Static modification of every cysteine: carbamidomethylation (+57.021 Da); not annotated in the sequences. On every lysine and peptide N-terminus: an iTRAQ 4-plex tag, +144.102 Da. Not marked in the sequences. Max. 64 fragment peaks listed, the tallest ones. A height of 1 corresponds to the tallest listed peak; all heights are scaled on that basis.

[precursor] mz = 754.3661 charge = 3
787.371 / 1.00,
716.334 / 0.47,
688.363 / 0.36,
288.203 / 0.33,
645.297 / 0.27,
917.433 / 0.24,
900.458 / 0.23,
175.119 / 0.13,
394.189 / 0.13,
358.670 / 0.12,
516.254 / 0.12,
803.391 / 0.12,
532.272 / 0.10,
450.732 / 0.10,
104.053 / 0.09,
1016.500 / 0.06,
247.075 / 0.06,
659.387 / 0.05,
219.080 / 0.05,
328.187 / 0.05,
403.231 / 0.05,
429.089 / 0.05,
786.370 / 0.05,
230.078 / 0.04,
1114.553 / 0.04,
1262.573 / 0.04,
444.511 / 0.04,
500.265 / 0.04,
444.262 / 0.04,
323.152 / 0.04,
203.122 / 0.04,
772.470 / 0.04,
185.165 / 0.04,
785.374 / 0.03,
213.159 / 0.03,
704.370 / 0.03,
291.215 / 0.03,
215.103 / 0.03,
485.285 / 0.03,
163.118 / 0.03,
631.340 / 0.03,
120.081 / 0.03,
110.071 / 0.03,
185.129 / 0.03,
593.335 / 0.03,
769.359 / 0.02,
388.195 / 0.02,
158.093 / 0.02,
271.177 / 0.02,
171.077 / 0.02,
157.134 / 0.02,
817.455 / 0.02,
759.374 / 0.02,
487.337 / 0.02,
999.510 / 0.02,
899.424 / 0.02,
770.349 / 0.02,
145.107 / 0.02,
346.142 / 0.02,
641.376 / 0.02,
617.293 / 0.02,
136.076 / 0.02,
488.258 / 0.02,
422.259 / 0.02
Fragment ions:
m/z 175.119: y1 +R
m/z 288.203: y2 +L
m/z 403.231: y3 +D
m/z 532.272: y4 +E
m/z 631.340: y5 +V
m/z 688.363: y6 +G
m/z 803.391: y7 +D
m/z 917.433: y8 +N
m/z 1016.500: y9 +V
m/z 1262.573: y11 +DM
m/z 388.195: b2 +DQ
m/z 516.254: b3 +Q
m/z 645.297: b4 +E
m/z 716.334: b5 +A
m/z 787.371: b6 +A
m/z 900.458: b7 +L
m/z 1114.553: b9 +VD
m/z 158.093: y1-17
m/z 271.177: y2-17
m/z 785.374: y7-18
m/z 786.370: y7-17
m/z 899.424: y8-18
m/z 769.359: b6-18
m/z 770.349: b6-17
m/z 488.258: a3
m/z 759.374: a6
m/z 157.134: internal-AL-28
m/z 185.129: internal-AL
m/z 185.165: internal-LV-28
m/z 213.159: internal-LV
m/z 215.103: internal-VD
m/z 219.080: internal-DM-28
m/z 230.078: internal-ND
m/z 247.075: internal-DM
m/z 328.187: internal-LVD
m/z 346.142: internal-VDM
m/z 104.053: Imm-M
Interpretation: DQQEAALVDMVNDGVEDLR - firm
Elemental formula: C90[13C]3H153N26[15N]O36S | Calculated monoisotopic mass: 2260.0763 Da | Precursor error: +0.1 ppm | Explained intensity: 80% | Backbone bonds with an ion: 17 of 18 | Taxon: Homo sapiens | Residues the ladder does not order: D1-Q2

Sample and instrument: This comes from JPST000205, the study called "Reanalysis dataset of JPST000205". The biological source of the sample is Homo sapiens. Sample conditions: strain: HCT116; material: cells; health: colorectal cancer; itraq mix: metastatic clone (116, 117) vs non-metastatic parent clone (114, 115). The digest was prepared with trypsin. Run on LTQ Orbitrap Velos.